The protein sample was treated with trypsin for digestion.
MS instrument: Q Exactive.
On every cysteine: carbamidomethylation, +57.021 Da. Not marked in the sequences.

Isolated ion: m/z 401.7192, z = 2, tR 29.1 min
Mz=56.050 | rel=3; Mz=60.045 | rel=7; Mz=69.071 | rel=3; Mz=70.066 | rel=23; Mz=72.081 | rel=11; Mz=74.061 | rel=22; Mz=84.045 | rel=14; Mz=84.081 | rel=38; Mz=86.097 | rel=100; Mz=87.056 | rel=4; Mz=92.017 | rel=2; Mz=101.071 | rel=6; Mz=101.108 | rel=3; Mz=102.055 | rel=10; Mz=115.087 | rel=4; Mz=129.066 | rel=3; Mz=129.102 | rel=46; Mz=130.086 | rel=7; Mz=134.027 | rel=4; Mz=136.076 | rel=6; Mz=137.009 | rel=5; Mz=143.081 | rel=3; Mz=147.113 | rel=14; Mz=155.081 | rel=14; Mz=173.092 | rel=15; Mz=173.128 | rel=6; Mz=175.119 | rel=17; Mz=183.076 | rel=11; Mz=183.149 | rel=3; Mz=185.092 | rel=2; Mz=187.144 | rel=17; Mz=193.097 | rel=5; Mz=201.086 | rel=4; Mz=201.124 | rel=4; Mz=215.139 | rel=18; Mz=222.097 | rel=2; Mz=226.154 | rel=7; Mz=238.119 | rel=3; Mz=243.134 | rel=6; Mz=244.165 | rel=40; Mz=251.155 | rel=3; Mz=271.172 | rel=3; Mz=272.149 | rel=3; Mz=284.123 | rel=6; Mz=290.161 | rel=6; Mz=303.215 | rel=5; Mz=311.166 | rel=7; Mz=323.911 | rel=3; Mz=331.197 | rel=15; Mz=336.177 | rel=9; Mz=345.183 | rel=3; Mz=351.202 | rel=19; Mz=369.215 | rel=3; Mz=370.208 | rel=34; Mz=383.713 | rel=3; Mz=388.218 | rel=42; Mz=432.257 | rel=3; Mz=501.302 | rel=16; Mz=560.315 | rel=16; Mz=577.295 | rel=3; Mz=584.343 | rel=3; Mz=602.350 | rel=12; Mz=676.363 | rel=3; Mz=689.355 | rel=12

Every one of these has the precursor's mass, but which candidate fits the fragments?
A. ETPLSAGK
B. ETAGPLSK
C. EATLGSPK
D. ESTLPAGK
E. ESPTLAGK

C - EATLGSPK. b and y ions matched in the spectrum: 1 for A, 3 for B, 8 for C, 1 for D and 1 for E.

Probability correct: 99%
Peak assignments: {"60.05": "imm S", "70.07": "imm P", "74.06": "imm T", "84.05": "imm E-H2O", "84.08": "imm K-NH3", "86.10": "imm L/I", "101.11": "imm K", "102.06": "a1+", "129.10": "y1-H2O+", "130.09": "y1-NH3+", "147.11": "y1+", "173.09": "a2+", "183.08": "b2-H2O+", "185.09": "SP internal", "187.14": "TL-CO internal", "201.09": "b2+", "215.14": "TL internal", "226.15": "y2-H2O+", "244.17": "y2+", "251.16": "y5++", "284.12": "b3-H2O+", "331.20": "y3+", "370.21": "y4-H2O+", "388.22": "y4+", "501.30": "y5+", "584.34": "y6-H2O+", "602.35": "y6+"}